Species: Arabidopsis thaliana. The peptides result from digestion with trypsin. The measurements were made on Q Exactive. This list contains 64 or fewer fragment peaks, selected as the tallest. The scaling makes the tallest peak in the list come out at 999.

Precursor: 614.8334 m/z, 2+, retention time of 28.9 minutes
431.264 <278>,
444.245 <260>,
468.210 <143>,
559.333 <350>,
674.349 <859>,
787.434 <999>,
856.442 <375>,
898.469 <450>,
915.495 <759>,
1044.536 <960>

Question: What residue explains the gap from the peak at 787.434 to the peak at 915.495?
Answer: The peaks are 128.061 apart, matching glutamine (Q) with residue mass 128.059.

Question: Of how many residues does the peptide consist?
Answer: Residues: 11.

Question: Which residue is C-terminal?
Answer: The residue is lysine (K).

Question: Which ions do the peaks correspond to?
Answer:
| m/z | ion |
|---|---|
| 431.264 | y4 |
| 674.349 | y6 |
| 787.434 | y7 |
| 915.495 | y8 |
| 1044.536 | y9 |
| 898.469 | y8-NH3 |

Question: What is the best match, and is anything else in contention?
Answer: ALEQLDQAVNK
Probability correct: 99%